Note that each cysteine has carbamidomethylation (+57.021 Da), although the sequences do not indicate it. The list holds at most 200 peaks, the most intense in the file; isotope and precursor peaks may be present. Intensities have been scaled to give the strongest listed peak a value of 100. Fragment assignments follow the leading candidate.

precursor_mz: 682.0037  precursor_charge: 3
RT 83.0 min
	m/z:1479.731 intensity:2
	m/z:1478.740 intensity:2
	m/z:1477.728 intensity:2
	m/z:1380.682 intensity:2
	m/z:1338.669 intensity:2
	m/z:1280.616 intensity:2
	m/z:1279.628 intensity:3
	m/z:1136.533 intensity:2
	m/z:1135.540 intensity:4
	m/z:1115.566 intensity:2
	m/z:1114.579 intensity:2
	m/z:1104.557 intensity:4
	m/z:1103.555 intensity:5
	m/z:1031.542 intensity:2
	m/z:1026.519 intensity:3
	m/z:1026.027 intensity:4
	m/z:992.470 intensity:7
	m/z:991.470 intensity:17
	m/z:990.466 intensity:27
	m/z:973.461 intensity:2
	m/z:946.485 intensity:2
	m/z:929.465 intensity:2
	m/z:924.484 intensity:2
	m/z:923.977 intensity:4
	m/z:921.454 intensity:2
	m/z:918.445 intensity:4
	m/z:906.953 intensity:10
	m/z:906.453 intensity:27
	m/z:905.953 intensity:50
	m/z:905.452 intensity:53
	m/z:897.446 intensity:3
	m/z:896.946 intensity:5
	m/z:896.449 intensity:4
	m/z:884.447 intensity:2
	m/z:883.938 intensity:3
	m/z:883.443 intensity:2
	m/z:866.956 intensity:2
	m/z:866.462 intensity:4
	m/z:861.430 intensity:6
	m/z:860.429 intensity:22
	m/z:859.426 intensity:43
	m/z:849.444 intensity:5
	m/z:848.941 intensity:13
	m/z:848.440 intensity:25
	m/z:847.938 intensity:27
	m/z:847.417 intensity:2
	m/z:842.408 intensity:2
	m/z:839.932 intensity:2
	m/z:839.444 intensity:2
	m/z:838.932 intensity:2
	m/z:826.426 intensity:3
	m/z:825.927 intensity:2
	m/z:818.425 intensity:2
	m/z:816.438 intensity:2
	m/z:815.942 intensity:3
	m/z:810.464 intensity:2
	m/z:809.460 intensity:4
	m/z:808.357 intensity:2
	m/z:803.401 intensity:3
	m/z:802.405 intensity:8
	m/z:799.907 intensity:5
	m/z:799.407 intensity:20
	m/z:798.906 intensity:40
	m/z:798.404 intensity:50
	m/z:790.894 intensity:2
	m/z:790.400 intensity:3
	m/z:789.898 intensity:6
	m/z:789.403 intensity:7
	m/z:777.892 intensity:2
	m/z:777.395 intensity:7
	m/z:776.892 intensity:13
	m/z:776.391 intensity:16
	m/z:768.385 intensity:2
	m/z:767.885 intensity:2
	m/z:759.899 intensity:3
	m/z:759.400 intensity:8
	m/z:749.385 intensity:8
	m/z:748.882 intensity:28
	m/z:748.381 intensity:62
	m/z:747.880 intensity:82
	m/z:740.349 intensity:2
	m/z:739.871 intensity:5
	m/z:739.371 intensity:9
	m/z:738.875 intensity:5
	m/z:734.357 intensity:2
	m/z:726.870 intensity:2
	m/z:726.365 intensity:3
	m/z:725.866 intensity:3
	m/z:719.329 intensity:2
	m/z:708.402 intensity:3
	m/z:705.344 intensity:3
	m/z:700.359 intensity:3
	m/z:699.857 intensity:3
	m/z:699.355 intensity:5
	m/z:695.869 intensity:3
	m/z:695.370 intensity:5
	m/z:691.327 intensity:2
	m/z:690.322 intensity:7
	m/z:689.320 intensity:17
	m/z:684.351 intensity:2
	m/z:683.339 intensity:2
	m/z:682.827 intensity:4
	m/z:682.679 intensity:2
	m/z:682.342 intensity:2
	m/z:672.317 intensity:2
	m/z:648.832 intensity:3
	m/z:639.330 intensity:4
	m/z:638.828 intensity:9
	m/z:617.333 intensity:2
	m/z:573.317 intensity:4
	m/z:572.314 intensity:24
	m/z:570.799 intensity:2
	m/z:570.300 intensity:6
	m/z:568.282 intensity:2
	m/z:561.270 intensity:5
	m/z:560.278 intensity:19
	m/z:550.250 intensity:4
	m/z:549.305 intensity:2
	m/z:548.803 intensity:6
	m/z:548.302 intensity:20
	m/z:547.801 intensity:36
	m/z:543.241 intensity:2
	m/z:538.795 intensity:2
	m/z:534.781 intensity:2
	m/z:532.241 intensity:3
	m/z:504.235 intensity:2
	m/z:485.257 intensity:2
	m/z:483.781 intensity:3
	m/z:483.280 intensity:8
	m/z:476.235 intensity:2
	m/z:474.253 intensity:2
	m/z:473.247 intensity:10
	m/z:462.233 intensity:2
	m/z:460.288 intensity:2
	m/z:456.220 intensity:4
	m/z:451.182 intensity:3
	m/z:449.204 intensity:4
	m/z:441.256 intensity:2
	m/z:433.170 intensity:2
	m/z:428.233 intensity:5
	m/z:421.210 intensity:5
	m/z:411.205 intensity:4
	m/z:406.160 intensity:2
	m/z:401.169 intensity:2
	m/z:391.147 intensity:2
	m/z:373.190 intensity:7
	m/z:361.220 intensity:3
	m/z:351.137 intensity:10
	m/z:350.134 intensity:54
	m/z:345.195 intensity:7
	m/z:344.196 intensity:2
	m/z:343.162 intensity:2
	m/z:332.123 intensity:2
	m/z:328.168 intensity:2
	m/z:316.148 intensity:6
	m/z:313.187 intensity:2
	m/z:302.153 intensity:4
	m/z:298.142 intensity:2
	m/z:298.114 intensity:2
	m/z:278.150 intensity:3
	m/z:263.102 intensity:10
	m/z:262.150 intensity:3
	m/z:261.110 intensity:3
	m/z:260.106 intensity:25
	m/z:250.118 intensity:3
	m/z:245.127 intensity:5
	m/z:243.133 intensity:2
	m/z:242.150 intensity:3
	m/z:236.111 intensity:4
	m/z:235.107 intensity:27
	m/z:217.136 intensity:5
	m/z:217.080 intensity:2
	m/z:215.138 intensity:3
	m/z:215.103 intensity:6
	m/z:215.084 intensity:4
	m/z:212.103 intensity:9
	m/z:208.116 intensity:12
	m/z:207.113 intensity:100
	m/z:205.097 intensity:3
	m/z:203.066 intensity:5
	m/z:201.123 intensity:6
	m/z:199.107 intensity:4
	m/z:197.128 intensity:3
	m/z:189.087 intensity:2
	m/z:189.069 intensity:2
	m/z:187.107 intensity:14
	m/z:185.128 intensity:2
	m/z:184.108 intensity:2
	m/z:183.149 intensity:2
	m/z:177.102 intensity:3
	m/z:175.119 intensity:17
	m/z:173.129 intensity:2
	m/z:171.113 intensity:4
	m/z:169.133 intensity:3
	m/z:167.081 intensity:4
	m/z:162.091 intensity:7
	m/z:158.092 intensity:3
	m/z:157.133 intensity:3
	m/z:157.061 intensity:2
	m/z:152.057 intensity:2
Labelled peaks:
158.092  y(1)-NH3
171.113  internal TP-CO
173.129  internal VT-CO
175.119  y(1)
187.107  internal VS
189.087  internal TS
199.107  internal TP
201.123  internal VT
203.066  internal SD
207.113  a(2)
208.116  a(2) isotope
215.103  internal DV
235.107  b(2)
236.111  b(2) isotope
245.127  y(2)-NH3
262.150  y(2)
263.102  internal FD
298.142  internal DVT-H2O
316.148  internal DVT
332.123  b(3)-H2O
344.196  y(3)-NH3
350.134  b(3)
351.137  b(3) isotope
361.220  y(3)
401.169  internal PTSD
421.210  a(4)
449.204  b(4)
460.288  y(4)
483.280  y(8) 2+
483.781  y(8) 2+ isotope
532.241  b(5)-H2O
538.795  y(9)-H2O 2+
547.801  y(9) 2+
548.302  y(9) 2+ isotope
548.803  y(9) 2+ 2nd isotope
549.305  y(9) 2+ 3rd isotope
550.250  b(5)
648.832  y(11) 2+
699.355  y(12) 2+
699.857  y(12) 2+ isotope
700.359  y(12) 2+ 2nd isotope
708.402  y(6)
738.875  y(13)-H2O 2+
739.371  y(13)-NH3 2+
739.871  y(13)-NH3 2+ isotope
747.880  y(13) 2+
748.381  y(13) 2+ isotope
748.882  y(13) 2+ 2nd isotope
749.385  y(13) 2+ 3rd isotope
789.403  y(14)-H2O 2+
789.898  y(14)-H2O 2+ isotope
790.400  y(14)-H2O 2+ 2nd isotope
798.404  y(14) 2+
798.906  y(14) 2+ isotope
799.407  y(14) 2+ 2nd isotope
799.907  y(14) 2+ 3rd isotope
838.932  y(15)-H2O 2+
847.938  y(15) 2+
848.440  y(15) 2+ isotope
848.941  y(15) 2+ 2nd isotope
849.444  y(15) 2+ 3rd isotope
896.449  y(16)-H2O 2+
896.946  y(16)-H2O 2+ isotope
897.446  y(16)-H2O 2+ 2nd isotope
905.452  y(16) 2+
905.953  y(16) 2+ isotope
906.453  y(16) 2+ 2nd isotope
906.953  y(16) 2+ 3rd isotope
1279.628  y(11)-NH3
1380.682  y(12)-NH3
1477.728  y(13)-NH3
1478.740  y(13)-NH3 isotope
1479.731  y(13)-NH3 2nd isotope
Interpretation: SFDVTPTSDERTFTVVSR
P(correct): 0.99
PTMs: none
Error: -0.8 ppm
Share of listed intensity explained: 62%
Backbone bonds with an ion: 13 of 17
Source protein: Uncharacterized protein (SPO2723a, V5UYX9)
Species: Ruegeria pomeroyi

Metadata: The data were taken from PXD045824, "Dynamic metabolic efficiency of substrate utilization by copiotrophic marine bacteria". The study covers Alteromonas macleodii and Ruegeria pomeroyi DSS-3. The peptides result from digestion with trypsin. Recorded on Orbitrap Fusion.